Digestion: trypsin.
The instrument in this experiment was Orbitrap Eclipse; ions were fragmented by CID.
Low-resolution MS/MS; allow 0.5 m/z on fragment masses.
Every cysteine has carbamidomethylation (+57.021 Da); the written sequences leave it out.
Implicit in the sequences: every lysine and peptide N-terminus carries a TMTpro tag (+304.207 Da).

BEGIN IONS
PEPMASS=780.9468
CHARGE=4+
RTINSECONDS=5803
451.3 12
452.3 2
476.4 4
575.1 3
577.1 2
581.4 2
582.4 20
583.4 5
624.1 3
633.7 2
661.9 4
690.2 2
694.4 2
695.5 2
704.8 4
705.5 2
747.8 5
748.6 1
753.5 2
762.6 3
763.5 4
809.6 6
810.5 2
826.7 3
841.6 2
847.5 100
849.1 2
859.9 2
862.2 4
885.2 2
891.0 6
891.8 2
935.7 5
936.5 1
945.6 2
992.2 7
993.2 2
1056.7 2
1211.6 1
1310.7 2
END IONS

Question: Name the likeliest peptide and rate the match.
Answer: TLKPGTMSVQAFLEEANLMK - 99%

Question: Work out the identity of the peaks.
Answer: 451.3 = y1 | 452.3 = y1 13C | 476.4 = b3²⁺ | 582.4 = y2 | 583.4 = y2 13C | 762.6 = b9²⁺ | 809.6 = y4 | 810.5 = y4 13C | 826.7 = b10²⁺ | 847.5 = b18³⁺ | 862.2 = b11²⁺ | 935.7 = b12²⁺ | 992.2 = b13²⁺ | 1056.7 = b14²⁺

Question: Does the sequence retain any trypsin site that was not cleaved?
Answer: No site was missed.

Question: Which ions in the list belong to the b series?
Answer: b3, b9, b10, b11, b12, b13, b14 and b18.

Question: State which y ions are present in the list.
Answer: y1, y2 and y4.